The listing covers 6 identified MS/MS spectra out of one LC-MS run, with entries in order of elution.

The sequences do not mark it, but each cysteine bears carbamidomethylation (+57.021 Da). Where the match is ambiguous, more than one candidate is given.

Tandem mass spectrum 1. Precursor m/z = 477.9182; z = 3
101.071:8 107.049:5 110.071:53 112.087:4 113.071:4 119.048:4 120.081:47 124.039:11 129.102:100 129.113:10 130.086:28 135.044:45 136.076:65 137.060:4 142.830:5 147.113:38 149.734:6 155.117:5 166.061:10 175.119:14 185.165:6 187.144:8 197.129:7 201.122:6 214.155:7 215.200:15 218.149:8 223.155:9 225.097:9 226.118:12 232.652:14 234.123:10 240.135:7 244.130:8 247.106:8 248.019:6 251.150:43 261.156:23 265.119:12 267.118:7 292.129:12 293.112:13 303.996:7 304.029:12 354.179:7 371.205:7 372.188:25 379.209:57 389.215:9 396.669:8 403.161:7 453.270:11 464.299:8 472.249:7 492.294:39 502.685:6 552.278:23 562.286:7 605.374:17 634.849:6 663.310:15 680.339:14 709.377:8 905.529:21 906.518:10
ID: LHQILM(ox)QYQNK (prob. 99%)
Theoretical neutral mass: 1430.7340 Da
Precursor mass error: -0.9 ppm
Protein match: Type I restriction enzyme endonuclease subunit (hsdR, A0AAI8QI75)
Residues: 890-900
Peak labels:
y1 147.113
y2 261.156
y3 389.215
y4 552.278
y5 680.339
b2 251.150
b3 379.209
b4 492.294
b5 605.374
y1-H2O 129.102
y1-NH3 130.086
y2-NH3 244.130
y3-H2O 371.205
y3-NH3 372.188
y5-NH3 663.310
a2 223.155
a4 464.299
internal QY 292.129
Q immonium 101.071
H immonium 110.071
Y immonium 136.076

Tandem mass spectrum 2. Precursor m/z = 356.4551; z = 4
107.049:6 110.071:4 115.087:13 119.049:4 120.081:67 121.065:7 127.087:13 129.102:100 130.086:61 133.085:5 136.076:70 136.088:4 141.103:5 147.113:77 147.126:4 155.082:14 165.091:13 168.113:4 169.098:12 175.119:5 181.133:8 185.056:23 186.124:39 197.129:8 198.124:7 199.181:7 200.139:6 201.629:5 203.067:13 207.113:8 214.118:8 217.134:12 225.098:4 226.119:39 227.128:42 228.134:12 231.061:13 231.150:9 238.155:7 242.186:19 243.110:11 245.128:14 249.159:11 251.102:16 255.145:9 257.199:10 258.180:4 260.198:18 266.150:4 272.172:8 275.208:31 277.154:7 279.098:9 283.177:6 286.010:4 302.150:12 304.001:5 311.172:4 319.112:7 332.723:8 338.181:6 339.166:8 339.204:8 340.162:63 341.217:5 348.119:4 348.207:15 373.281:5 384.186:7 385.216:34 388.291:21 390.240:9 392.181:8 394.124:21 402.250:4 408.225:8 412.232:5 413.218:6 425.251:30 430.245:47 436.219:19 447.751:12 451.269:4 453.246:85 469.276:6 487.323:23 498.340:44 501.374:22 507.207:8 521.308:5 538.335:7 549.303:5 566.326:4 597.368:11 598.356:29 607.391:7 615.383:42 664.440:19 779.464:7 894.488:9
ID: KGPFVDDYLIKK (prob. 99%)
Theoretical neutral mass: 1421.7919 Da
Precursor mass error: -0.4 ppm
Protein match: Small ribosomal subunit protein uS19 (rpsS, A0AAI8MMW0)
Residues: 7-18
Peak labels:
y1 147.113
y2 275.208
y3 388.291
y4 501.374
y5 664.440
y5 2+ 332.723
y6 779.464
y6 2+ 390.240
y7 894.488
y7 2+ 447.751
b2 186.124
b3 283.177
b4 430.245
y1-H2O 129.102
y1-NH3 130.086
y2-H2O 257.199
y2-NH3 258.180
b2-H2O 168.113
b2-NH3 169.098
b3-NH3 266.150
b3-H2O 2+ 133.085
b4-H2O 412.232
b4-NH3 413.218
b4-NH3 2+ 207.113
a4 402.250
internal GPF 302.150
internal DYL 392.181
internal DDY 394.124
internal DDYL 507.207
F immonium 120.081
Y immonium 136.076

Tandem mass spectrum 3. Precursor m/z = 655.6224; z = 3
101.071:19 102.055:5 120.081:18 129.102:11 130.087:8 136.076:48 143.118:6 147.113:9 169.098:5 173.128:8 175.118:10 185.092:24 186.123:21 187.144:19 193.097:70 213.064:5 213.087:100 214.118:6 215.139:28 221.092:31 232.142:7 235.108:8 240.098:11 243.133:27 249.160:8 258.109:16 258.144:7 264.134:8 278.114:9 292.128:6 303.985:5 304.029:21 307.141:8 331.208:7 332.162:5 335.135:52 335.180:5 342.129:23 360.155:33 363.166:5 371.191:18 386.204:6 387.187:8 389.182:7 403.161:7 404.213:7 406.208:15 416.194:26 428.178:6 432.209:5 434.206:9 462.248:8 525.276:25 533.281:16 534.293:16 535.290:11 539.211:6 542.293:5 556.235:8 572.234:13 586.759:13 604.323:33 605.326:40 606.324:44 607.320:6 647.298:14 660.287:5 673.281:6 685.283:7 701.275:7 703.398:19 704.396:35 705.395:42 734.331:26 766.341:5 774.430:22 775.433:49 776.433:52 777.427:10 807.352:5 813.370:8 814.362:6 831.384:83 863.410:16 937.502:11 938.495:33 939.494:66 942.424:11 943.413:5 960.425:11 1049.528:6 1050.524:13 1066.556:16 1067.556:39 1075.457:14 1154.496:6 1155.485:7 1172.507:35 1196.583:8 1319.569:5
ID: GYNVPDFPDEPSNEQEK (prob. 99%)
Theoretical neutral mass: 1963.8436 Da
Precursor mass error: +0.9 ppm
Peak labels:
y1 147.113
y3 404.213
y5 647.298
y6 734.331
y7 831.384
y7 2+ 416.194
y8 960.425
y9 1075.457
y10 1172.507
y10 2+ 586.759
y11 1319.569
y11 2+ 660.287
b2 221.092
b3 335.135
b4 434.206
y1-H2O 129.102
y1-NH3 130.087
y2-H2O 258.144
y3-H2O 386.204
y3-NH3 387.187
y7-H2O 813.370
y7-NH3 814.362
y8-H2O 942.424
y10-H2O 1154.496
y10-NH3 1155.485
y14-NH3 2+ 807.352
a2 193.097
a3 307.141
a4 406.208
internal PDE 342.129
internal PDF 360.155
internal EPSN 428.178
internal PSNEQ 556.235
internal PDFPD 572.234
internal PSNEQE 685.283
internal PDFPDE 701.275
Q immonium 101.071
E immonium 102.055
F immonium 120.081
Y immonium 136.076
Likely also present: IEQYAVAAMVGR/2 at m/z 654.34, with y1 175.118, y2 232.142, b2 243.133, y3 331.208, b3 371.191, y4 462.248, y6 604.323, y8 774.430

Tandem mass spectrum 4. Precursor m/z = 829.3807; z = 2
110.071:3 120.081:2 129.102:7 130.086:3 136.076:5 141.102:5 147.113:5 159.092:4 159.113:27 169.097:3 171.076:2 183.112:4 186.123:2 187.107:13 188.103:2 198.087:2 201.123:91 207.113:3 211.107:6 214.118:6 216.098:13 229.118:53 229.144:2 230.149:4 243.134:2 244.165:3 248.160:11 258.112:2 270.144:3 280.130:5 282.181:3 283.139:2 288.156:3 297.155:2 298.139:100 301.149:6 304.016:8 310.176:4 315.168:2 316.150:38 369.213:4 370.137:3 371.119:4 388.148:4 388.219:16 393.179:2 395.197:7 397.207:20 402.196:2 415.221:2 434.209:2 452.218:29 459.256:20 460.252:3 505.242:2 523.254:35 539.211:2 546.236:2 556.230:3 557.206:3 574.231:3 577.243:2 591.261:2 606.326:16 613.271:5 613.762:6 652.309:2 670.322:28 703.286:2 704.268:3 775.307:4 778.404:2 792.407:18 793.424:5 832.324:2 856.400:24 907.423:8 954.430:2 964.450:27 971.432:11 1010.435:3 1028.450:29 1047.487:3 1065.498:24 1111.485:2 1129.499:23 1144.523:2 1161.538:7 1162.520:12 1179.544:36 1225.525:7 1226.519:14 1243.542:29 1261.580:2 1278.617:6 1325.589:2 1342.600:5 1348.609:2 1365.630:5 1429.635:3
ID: DLSVNTGDWFAGM(ox)TK (prob. 99%)
Theoretical neutral mass: 1656.7454 Da
Precursor mass error: +0.9 ppm
Protein match: Fumarate reductase iron-sulfur subunit (frdB, A0AAI8MPD6)
Residues: 108-122
Peak labels:
y1 147.113
y2 248.160
y3 395.197
y4 452.218
y5 523.254
y6 670.322
y7 856.400
y8 971.432
y9 1028.450
y10 1129.499
y11 1243.542
y12 1342.600
y13 1429.635
b2 229.118
b3 316.150
b4 415.221
y1-H2O 129.102
y1-NH3 130.086
y2-H2O 230.149
y4-CH4SO 388.219
y4-H2O 434.209
y5-CH4SO 459.256
y5-H2O 505.242
y6-CH4SO 606.326
y6-H2O 652.309
y7-CH4SO 792.407
y9-CH4SO 964.450
y9-H2O 1010.435
y10-CH4SO 1065.498
y10-H2O 1111.485
y11-CH4SO 1179.544
y11-H2O 1225.525
y11-NH3 1226.519
y11-NH3 2+ 613.762
y12-CH4SO 1278.617
y12-NH3 1325.589
b2-H2O 211.107
b3-H2O 298.139
b4-H2O 397.207
a2 201.123
a3 288.156
internal SV-CO 159.113
internal SV-H2O 169.097
internal VN-CO 186.123
internal SV 187.107
internal NT-CO 188.103
internal NT-H2O 198.087
internal VN 214.118
internal NT 216.098
internal SVN-H2O 283.139
internal VNT-H2O 297.155
internal SVN 301.149
internal VNT 315.168
internal NTGD 388.148
internal SVNT 402.196
F immonium 120.081
W immonium 159.092

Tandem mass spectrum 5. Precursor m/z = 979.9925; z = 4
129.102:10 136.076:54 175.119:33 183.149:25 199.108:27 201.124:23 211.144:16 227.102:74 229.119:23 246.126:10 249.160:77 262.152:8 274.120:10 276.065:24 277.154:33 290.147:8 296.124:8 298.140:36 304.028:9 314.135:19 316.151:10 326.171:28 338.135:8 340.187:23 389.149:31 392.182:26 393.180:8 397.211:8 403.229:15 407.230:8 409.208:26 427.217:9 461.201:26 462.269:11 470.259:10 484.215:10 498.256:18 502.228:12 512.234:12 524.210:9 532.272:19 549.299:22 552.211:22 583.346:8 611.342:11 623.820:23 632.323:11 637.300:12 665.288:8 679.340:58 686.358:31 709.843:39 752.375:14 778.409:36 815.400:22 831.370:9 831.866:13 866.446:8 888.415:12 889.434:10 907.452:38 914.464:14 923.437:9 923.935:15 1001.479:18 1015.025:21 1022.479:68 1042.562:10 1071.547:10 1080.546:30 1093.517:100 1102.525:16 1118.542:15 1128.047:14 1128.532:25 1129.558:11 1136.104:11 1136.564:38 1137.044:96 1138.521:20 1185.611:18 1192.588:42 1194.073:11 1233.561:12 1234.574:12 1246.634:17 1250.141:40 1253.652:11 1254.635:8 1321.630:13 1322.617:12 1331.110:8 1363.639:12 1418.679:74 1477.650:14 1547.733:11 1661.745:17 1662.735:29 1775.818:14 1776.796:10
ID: VESWIHTQHKPDISKLEMPIEPEVADEVFELDR (prob. 99%)
Theoretical neutral mass: 3915.9353 Da
Precursor mass error: +1.4 ppm
Protein match: Fumarate reductase iron-sulfur subunit (frdB, A0AAI8MPD6)
Residues: 124-156
Peak labels:
y1 175.119
y2 290.147
y3 403.229
y4 532.272
y5 679.340
y6 778.409
y7 907.452
y8 1022.479
y9 1093.517
y10 1192.588
y11 1321.630
y12 1418.679
y12 2+ 709.843
y13 1547.733
b2 229.119
b3 316.151
b4 502.228
b6 752.375
b7 2+ 427.217
b9 1118.542
b10 1246.634
b10 2+ 623.820
b17 2+ 1015.025
b18 2+ 1080.546
b20 2+ 1185.611
b21 2+ 1250.141
y7-H2O 889.434
b3-H2O 298.140
b4-H2O 484.215
b18-H2O 2+ 1071.547
a2 201.124
internal PI-CO 183.149
internal EP-CO 199.108
internal PI 211.144
internal EP 227.102
internal SW-CO 246.126
internal SW 274.120
internal PDI 326.171
internal PIE 340.187
internal PEVA 397.211
internal PEVAD 512.234
Likely also present: YIDCLPESLALGQNEMTWEHSSLSR/3 at m/z 979.46, with y2 262.152, b2 277.154, b3 392.182, y4 462.269, y5 549.299, b4 552.211, y6 686.358, y7 815.400, y8 1001.479, y9 1102.525, y10 1233.561

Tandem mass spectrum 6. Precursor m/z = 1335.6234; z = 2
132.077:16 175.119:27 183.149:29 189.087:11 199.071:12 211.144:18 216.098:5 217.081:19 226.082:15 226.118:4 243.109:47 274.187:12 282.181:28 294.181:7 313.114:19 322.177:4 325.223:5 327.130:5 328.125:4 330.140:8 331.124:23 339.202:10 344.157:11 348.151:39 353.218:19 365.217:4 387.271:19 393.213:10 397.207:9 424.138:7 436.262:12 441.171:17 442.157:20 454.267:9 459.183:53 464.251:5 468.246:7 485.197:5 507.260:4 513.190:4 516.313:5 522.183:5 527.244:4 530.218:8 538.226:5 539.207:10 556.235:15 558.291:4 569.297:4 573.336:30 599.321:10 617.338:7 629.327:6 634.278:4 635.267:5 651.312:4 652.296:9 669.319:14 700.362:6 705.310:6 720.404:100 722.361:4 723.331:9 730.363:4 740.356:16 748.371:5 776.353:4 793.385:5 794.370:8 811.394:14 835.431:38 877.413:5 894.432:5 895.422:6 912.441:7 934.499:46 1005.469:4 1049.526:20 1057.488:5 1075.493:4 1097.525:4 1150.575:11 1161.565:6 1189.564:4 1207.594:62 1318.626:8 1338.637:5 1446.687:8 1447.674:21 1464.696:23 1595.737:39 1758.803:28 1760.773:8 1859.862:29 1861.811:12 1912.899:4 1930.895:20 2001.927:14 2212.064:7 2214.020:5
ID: DTNQPIAATYMQEGTDVDFGEIVR (prob. 99%)
Theoretical neutral mass: 2669.2279 Da
Precursor mass error: +1.6 ppm
Protein match: Probable malate:quinone oxidoreductase (mqo, A0AAI8QH39)
Residues: 163-186
Peak labels:
y1 175.119
y2 274.187
y3 387.271
y4 516.313
y5 573.336
y6 720.404
y7 835.431
y8 934.499
y9 1049.526
y10 1150.575
y11 1207.594
y13 1464.696
y14 1595.737
y15 1758.803
y16 1859.862
y17 1930.895
y18 2001.927
y20 2212.064
b2 217.081
b3 331.124
b4 459.183
b5 556.235
b6 669.319
b7 740.356
b8 811.394
b9 912.441
y12-H2O 1318.626
y13-H2O 1446.687
y13-NH3 1447.674
y20-H2O 2+ 1097.525
y21-H2O 2+ 1161.565
b2-H2O 199.071
b3-H2O 313.114
b4-H2O 441.171
b4-NH3 442.157
b5-H2O 538.226
b5-NH3 539.207
b6-H2O 651.312
b6-NH3 652.296
b7-NH3 723.331
b8-H2O 793.385
b8-NH3 794.370
b9-H2O 894.432
b9-NH3 895.422
b10-H2O 1057.488
a2 189.087
internal PI-CO 183.149
internal PI 211.144
internal TN 216.098
internal QP 226.118
internal NQ 243.109
internal PIA 282.181
internal QPI 339.202
internal TNQ 344.157
internal PIAA 353.218
internal PIAAT 454.267

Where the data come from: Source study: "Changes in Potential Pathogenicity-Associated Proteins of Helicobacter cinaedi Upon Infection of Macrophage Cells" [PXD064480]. The sample originates from Helicobacter cinaedi CCUG 18818 = ATCC BAA-847. Conditions of this sample: strain: ATCC BAA-847. Digestion of the proteins employed trypsin. The measurements were made on Q Exactive HF.